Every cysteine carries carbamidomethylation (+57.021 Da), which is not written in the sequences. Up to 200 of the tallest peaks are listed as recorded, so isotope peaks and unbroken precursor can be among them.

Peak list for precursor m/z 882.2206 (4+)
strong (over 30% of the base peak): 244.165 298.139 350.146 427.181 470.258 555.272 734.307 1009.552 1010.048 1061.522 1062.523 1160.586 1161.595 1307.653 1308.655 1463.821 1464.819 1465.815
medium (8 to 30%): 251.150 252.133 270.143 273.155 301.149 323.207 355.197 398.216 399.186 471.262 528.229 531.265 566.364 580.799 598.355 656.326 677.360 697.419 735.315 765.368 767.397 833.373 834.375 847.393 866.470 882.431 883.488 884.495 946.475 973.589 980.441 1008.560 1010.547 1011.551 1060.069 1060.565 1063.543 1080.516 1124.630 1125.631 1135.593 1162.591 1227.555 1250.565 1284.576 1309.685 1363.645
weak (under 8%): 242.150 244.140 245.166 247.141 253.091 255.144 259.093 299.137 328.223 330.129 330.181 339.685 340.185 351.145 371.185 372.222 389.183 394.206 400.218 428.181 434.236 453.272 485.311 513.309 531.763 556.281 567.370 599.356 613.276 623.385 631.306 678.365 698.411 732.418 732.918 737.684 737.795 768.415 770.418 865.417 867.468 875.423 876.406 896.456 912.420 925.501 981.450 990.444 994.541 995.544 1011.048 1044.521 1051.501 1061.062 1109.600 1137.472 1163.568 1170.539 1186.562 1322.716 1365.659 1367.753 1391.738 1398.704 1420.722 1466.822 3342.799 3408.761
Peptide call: TLLPHDPTADVFVTPAEEKPIEIQWVKPEPK picked at isotope +1 (0.90)
Modifications: none
Formula: C164H254N38O48
Protein match: Ribosome biogenesis protein BRX1 homolog (BRIX1, Q8TDN6)
Protein positions: 296-326
Measured neutral mass: 3524.853 Da (M+1 peak)
Stretches of unproven order: T1-L3, P4-D6, P7-D10, P15-A16, E17-K19, P20-E22, I23-W25, P28-E29, P30-K31
Explained peaks: 244.165 [y2], 470.258 [y4], 598.355 [y5], 697.419 [y6], 1124.630 [y9], 1463.821 [y12], 732.418 [y12++], 925.501 [y15++], 1009.552 [y17++], 1060.069 [y18++], 1109.600 [y19++], 328.223 [b3], 677.360 [b6], 1061.522 [b10], 531.265 [b10++], 1160.586 [b11], 580.799 [b11++], 1307.653 [b12], 355.197 [y3-H2O], 866.470 [y7-NH3], 994.541 [y8-NH3], 330.181 [b6-H2O++], 242.150 [int IQ], 252.133 [int PTA-H2O], 253.091 [int HD], 259.093 [int EE], 270.143 [int PTA], 298.139 [int PAE], 330.129 [int AEE], 340.185 [int PIE], 350.146 [int PHD], 399.186 [int TPAE], 427.181 [int PAEE], 453.272 [int PIEI], 555.272 [int PAEEK], 631.306 [int PTADVF], 245.166 [y2 isotope], 428.181 [int PAEE isotope], 471.262 [y4 isotope], 531.763 [b10++ isotope], 599.356 [y5 isotope], 678.365 [b6 isotope], 732.918 [y12++ isotope], 867.468 [y7-NH3 isotope], 995.544 [y8-NH3 isotope], 1010.048 [y17++ isotope], 1010.547 [y17++ 2nd isotope], 1011.048 [y17++ 3rd isotope], 1060.565 [y18++ isotope], 1061.062 [y18++ 2nd isotope], 1062.523 [b10 isotope], 1125.631 [y9 isotope], 1161.595 [b11 isotope], 1162.591 [b11 2nd isotope], 1308.655 [b12 isotope], 1464.819 [y12 isotope], 1465.815 [y12 2nd isotope], 1466.822 [y12 3rd isotope]

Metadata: The sample was taken from Homo sapiens. Conditions of this sample: strain: HEK293; material: NOX4 co-immunoprecipitate from cell lysate; treatment: bait: anti-NOX4 antibody; mixed: NOX4 overexpressing versus control HEK293 cells; fraction: gel slice 05. Proteins were subjected to digestion with trypsin. The spectra were recorded with HCD fragmentation.